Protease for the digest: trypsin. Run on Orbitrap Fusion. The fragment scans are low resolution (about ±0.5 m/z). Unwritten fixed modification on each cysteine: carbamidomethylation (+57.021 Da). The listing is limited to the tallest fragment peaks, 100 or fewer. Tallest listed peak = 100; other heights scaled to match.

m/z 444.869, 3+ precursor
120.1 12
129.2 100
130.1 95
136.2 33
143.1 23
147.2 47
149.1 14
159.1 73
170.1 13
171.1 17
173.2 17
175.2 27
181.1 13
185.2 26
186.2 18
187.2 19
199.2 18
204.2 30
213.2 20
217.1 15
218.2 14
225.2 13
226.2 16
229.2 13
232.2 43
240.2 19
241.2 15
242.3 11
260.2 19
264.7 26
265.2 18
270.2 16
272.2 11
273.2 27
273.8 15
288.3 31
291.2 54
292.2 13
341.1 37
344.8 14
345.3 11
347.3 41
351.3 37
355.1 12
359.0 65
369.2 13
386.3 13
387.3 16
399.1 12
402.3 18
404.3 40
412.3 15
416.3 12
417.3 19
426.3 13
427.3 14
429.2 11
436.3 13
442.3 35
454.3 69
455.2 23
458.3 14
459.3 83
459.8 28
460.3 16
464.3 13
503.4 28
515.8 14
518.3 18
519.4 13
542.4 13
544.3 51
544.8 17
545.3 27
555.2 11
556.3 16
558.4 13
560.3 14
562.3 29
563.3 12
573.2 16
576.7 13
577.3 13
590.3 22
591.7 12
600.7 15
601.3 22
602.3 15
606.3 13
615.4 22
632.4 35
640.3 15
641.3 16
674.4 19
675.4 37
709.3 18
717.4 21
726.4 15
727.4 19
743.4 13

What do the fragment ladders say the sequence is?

Charge 3+ and m/z 444.869 put the neutral mass of the precursor at 1331.585 Da.

The y series is read from the C-terminus and starts from water plus a proton (19.018):
y1 147.2: +128.2 = K/Q
y2 204.2: +57.0 = G
y3 291.2: +87.0 = S
y4 454.3: +163.1 = Y
y5 640.3: +186.0 = W
y6 727.4: +87.1 = S
Mass difference, last y ion to MH+: 605.2 = residues left unassigned

b fragments, read from the N-terminus, starting with one proton (1.007):
b ion 345.3: +344.3 = residues left unassigned
b ion 459.3: +114.0 = N
b ion 606.3: +147.0 = maybe F, or M(+15.99)

Putting the steps together: [344.3]N[147.0]SWYSG(K/Q). This is not a full sequence.

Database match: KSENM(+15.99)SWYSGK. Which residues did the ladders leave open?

Gap 344.3 -> KSE (344.170)
Gap 147.0 -> M(+15.99) (147.035)
Peptide mass: 1331.582 Da (calculated).

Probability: 0.99
Assignments:
147.2: y1
204.2: y2
291.2: y3
454.3: y4
640.3: y5
727.4: y6
345.3: b3
459.3: b4
606.3: b5
347.3: b6++
129.2: y1-H2O
187.2: y2-NH3
273.2: y3-H2O
436.3: y4-H2O
199.2: b2-NH3
442.3: b4-NH3
136.2: imm Y
159.1: imm W
455.2: y4 M+1